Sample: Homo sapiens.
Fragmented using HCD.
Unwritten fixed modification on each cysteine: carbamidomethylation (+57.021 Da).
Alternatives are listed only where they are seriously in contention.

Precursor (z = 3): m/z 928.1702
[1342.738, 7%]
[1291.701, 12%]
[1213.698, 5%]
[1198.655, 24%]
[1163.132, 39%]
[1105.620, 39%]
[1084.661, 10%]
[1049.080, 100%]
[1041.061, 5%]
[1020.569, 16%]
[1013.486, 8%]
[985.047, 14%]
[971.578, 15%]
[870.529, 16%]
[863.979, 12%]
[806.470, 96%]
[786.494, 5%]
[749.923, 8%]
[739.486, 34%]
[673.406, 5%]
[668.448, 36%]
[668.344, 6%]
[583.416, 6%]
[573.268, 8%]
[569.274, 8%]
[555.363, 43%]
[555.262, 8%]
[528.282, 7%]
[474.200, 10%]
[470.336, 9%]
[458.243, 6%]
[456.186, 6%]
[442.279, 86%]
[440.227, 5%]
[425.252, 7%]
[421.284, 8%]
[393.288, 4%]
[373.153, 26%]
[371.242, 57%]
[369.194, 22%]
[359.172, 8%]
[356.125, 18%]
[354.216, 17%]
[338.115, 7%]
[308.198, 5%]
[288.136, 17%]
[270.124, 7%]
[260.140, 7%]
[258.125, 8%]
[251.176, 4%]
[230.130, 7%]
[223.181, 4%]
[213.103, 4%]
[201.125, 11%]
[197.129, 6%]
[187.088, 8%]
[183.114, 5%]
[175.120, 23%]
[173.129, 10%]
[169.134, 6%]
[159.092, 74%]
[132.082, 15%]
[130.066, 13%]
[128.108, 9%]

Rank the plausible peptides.
VTWADIGALEDIREELTMAILAPVR, probability 99%

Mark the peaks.
mz,ion
175.12,y1
371.24,y3
442.28,y4
555.36,y5
668.45,y6
739.49,y7
870.53,y8
971.58,y9
1084.66,y10
1213.70,y11
1342.74,y12
749.92,y13++
806.47,y14++
863.98,y15++
985.05,y17++
1020.57,y18++
1049.08,y19++
1105.62,y20++
1163.13,y21++
1198.66,y22++
1291.70,y23++
201.13,b2
458.24,b4
573.27,b5
354.22,y3-NH3
425.25,y4-NH3
183.11,b2-H2O
369.19,b3-H2O
440.23,b4-H2O
555.26,b5-H2O
668.34,b6-H2O
173.13,a2
169.13,int. PV-CO
197.13,int. PV
230.13,int. WA-CO
258.13,int. WA
260.14,int. TW-CO
270.12,int. TW-H2O
288.14,int. TW
359.17,int. TWA
373.15,int. WAD
474.20,int. TWAD
528.28,int. IREE
159.09,immonium W

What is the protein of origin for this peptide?
Nuclear valosin-containing protein-like (NVL, O15381), residues 578 to 602.

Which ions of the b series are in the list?
b2, b4 and b5.

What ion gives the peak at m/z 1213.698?
Ion y11 is the peak at m/z 1213.698: the last 11 residues (ELTMAILAPVR), charge 1+.

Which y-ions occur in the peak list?
y1, y3, y4, y5, y6, y7, y8, y9, y10, y11, y12, y13, y14, y15, y17, y18, y19, y20, y21, y22 and y23.